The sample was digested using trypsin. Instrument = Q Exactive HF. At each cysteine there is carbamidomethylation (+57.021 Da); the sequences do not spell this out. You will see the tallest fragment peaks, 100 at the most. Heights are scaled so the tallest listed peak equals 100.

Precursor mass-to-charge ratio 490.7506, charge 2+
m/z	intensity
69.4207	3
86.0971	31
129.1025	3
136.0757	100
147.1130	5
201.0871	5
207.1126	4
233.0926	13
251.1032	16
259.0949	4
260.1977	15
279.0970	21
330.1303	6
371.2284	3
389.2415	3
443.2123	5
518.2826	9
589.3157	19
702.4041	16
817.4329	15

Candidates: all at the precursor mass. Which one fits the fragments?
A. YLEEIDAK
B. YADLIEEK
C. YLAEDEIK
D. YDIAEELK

D, namely YDIAEELK. The counts of b and y ions that match are 2 for A, 3 for B, 4 for C and 8 for D.

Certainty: confident, 99%
Ions assigned: y(1) = 147.1130, y(2) = 260.1977, y(3) = 389.2415, y(4) = 518.2826, y(5) = 589.3157, y(6) = 702.4041, y(7) = 817.4329, b(2) = 279.0970, y(1)-H2O = 129.1025, y(3)-H2O = 371.2284, a(2) = 251.1032, internal-AE = 201.0871, internal-EE = 259.0949, internal-AEE = 330.1303, internal-IAEE = 443.2123, imm L/I = 86.0971, imm Y = 136.0757